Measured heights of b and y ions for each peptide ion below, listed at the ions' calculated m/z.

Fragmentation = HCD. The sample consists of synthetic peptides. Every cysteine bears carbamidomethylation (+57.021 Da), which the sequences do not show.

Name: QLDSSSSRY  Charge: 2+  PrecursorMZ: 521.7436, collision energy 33
<peaks>
182.0812 180 y1
242.1499 60 b2
338.1823 30 y2
357.1768 10 b3
401.1723 20 y7^2
425.2143 150 y3
431.2067 250 b8^2
512.2463 579 y4
599.2784 539 y5
686.3104 679 y6
801.3373 999 y7
914.4214 170 y8
</peaks>

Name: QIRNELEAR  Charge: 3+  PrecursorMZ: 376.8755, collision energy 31
<peaks>
175.1190 380 y1
246.1561 819 y2
375.1987 999 y3
398.2510 40 b3
444.2383 200 y7^2
477.7538 20 b8^2
488.2827 240 y4
500.7803 160 y8^2
512.2939 30 b4
617.3253 40 y5
641.3365 100 b5
731.3682 50 y6
</peaks>

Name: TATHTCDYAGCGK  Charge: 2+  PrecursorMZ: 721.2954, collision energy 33
<peaks>
147.1128 300 y1
173.0921 260 b2
204.1343 549 y2
274.1397 140 b3
364.1649 330 y3
411.1987 290 b4
421.1864 549 y4
492.2235 330 y5
584.7291 849 y10^2
635.2530 420 y11^2
655.2868 529 y6
930.3444 669 y8
950.3672 220 b8
1031.3921 999 y9
1078.4258 270 b10
1168.4510 150 y10
</peaks>

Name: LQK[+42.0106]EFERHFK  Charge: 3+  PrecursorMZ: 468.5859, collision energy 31
<peaks>
147.1128 280 y1
242.1499 210 b2
294.1812 280 y2
431.2401 50 y3
432.2298 50 y6^2
496.7511 150 y7^2
555.7881 240 b8^2
581.8038 999 y8^2
587.3412 140 y4
629.3224 50 b9^2
645.8331 519 y9^2
716.3839 60 y5
863.4523 180 y6
992.4948 210 y7
</peaks>

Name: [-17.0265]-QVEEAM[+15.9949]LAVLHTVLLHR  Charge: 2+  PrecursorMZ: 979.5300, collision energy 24
<peaks>
175.1190 340 y1
312.1779 370 y2
340.1503 90 b3
425.2619 210 y3
469.1929 120 b4
538.3460 270 y4
540.2300 420 b5
637.4144 160 y5
687.2654 609 b6
709.9186 230 y12^2
738.4621 430 y6
745.4372 280 y13^2
800.3495 340 b7
809.9585 220 y14^2
871.3866 460 b8
874.4798 100 y15^2
875.5210 809 y7
988.6050 999 y8
1087.6735 599 y9
1158.7106 480 y10
1220.5980 220 b11
1271.7947 170 y11
1420.7141 150 b13
1533.7981 180 b14
1646.8822 100 b15
1783.9412 110 b16
</peaks>